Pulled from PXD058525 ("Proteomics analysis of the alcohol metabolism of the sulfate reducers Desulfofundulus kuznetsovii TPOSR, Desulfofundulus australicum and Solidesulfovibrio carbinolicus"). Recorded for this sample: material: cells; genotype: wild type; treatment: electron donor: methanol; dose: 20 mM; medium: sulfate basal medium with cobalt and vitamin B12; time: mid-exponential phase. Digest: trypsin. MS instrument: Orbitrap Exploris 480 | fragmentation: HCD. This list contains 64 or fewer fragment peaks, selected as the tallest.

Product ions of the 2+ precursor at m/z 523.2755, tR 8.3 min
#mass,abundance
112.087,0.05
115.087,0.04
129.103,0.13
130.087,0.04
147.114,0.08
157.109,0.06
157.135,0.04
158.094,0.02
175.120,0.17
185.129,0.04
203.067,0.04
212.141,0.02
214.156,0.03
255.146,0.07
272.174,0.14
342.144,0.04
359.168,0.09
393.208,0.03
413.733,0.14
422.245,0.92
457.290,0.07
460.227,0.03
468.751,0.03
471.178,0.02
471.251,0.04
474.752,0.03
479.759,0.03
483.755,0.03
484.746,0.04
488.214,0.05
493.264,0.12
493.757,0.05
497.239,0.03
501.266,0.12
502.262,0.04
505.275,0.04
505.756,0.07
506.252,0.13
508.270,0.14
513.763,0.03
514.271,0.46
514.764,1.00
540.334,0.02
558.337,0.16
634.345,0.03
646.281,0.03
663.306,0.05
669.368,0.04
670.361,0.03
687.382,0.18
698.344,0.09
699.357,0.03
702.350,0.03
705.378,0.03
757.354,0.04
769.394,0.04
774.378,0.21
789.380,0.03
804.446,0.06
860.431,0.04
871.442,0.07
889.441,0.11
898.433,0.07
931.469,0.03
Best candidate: SDRETGKPR
Chance of being right: 99%
Modifications: none
Calculated monoisotopic mass: 1044.5312 Da
Precursor error: +5.0 ppm
Matched intensity: 66%
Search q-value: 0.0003
From protein: RNA-binding protein (C3Y92_04425, A0A4P6HHP0)
Location: 36-44
Cleavage: one end was not made by the enzyme
Residues whose order the peaks leave open: none
Assignments: 175.120 -> y1 | 272.174 -> y2 | 457.290 -> y4 | 558.337 -> y5 | 687.382 -> y6 | 422.245 -> y7++ | 479.759 -> y8++ | 203.067 -> b2 | 359.168 -> b3 | 488.214 -> b4 | 646.281 -> b6 | 774.378 -> b7 | 157.109 -> y1-H2O | 158.094 -> y1-NH3 | 255.146 -> y2-NH3 | 669.368 -> y6-H2O | 670.361 -> y6-NH3 | 413.733 -> y7-NH3++ | 471.251 -> y8-NH3++ | 342.144 -> b3-NH3 | 757.354 -> b7-NH3 | 514.271 -> p-H2O++ | 514.764 -> p-NH3++ | 112.087 -> immonium R-NH3